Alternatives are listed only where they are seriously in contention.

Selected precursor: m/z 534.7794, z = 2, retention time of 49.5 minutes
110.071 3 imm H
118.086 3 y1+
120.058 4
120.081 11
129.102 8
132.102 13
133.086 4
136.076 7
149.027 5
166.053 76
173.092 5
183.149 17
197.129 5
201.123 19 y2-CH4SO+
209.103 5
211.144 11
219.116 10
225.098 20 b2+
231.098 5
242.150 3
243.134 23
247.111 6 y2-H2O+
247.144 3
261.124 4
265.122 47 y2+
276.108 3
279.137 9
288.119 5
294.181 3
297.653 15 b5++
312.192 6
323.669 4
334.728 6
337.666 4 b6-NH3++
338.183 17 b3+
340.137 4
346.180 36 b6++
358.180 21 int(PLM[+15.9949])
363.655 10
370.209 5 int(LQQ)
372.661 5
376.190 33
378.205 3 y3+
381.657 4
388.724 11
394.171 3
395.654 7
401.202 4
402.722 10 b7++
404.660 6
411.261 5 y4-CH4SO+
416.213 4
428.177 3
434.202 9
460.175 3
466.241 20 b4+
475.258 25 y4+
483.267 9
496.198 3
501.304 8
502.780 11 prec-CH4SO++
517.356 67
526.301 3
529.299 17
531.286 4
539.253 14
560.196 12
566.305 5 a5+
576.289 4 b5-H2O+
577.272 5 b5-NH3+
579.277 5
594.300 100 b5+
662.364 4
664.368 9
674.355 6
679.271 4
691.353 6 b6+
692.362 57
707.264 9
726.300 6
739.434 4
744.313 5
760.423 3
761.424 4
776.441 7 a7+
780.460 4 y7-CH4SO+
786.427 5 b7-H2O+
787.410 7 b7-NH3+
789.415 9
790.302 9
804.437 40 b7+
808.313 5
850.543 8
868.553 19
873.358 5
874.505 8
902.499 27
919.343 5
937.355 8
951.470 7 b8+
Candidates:
1. SHLQQPLM[+15.9949]V (very high, 99%)
Mods: oxidation on M8 | Chemical formula: C46H77N13O14S | Error: +0.8 ppm | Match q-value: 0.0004 | From protein: Krueppel-like factor 3 (KLF3, P57682) | Position in protein: 159-167 | Organism: Homo sapiens | Measured neutral mass: 1067.544 Da | Residues the ladder does not order: S1-H2
Probable second peptide in the scan: KSAEIYPIM[+15.9949] (2+, m/z 534.28): y1+ 166.053, y2+ 279.137, y3+ 376.190, b4+ 416.213, b5+ 529.299, y4+ 539.253, b6+ 692.362, b7+ 789.415, b8+ 902.499

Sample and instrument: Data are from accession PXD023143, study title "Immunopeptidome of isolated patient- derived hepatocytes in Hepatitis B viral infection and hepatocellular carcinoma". Sample species: Homo sapiens. Recorded for this sample: extract: HLA-I bound peptides (immunoprecipitation). No protease was used to prepare these peptides. Fragmentation by HCD; spectra measured on Orbitrap Fusion Lumos.